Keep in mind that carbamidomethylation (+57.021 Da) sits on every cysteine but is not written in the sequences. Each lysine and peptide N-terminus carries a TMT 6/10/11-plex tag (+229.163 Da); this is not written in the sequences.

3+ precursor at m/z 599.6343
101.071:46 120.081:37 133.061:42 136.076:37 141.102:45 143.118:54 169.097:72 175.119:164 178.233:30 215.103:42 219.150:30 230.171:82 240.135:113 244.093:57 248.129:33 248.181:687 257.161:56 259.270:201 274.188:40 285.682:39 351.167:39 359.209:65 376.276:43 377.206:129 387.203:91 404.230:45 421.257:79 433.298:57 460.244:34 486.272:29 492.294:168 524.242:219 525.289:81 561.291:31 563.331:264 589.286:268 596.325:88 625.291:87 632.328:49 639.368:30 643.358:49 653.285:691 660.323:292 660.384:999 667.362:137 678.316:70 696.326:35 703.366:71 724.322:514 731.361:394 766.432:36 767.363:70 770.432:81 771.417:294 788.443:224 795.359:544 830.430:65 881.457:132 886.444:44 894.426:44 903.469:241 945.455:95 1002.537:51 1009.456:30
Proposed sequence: M[Oxidation]M[Oxidation]EAAVDQPAAFVR - 99%
Mods: oxidation on M1 and oxidation on M2
Explained intensity: 76%
Backbone bonds with an ion: 13 of 13
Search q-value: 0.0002
Source protein: Surfactin synthase subunit 2 (srfAB, Q04747)
Position in protein: 424-437
Organism: Bacillus subtilis
Neutral mass: 1795.881 Da
Peaks accounted for:
y1 +R: 175.119
y2 +V: 274.188
y3 +F: 421.257
y4 +A: 492.294
y5 +A: 563.331
y6 +P: 660.384
y7 +Q: 788.443
y8 +D: 903.469
y9 +V: 1002.537
b1 +M[Oxidation]: 377.206
b2 +M[Oxidation]: 524.242
b3 +E: 653.285
b4 +A: 724.322
b5 +A: 795.359
b6 +V: 894.426
b7 +D: 1009.456
y2-NH3: 257.161
y3-NH3: 404.230
y6-NH3: 643.358
y7-NH3: 771.417
y8-NH3: 886.444
b2-CH4SO: 460.244
b3-CH4SO: 589.286
b4-CH4SO: 660.323
b5-CH4SO: 731.361
b6-CH4SO: 830.430
b7-CH4SO: 945.455
a3: 625.291
a4: 696.326
a5: 767.363
internal PA-CO: 141.102
internal PA: 169.097
internal VD: 215.103
internal PAA: 240.135
internal DQ: 244.093
internal PAAF: 387.203
internal PAAFV: 486.272
Imm-Q: 101.071
Imm-F: 120.081
tag ion: 230.171

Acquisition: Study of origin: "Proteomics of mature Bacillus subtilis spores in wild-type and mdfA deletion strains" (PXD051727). Organism: Bacillus subtilis PY79. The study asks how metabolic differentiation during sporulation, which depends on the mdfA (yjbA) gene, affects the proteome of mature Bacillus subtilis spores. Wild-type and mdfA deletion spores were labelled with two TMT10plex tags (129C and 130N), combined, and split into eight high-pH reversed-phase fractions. Experimental condition: strain: PY79; material: mature spores; extract: high pH reversed-phase peptide fraction; fraction: 2. The proteins had been digested by trypsin. The peptides were measured on Orbitrap Fusion.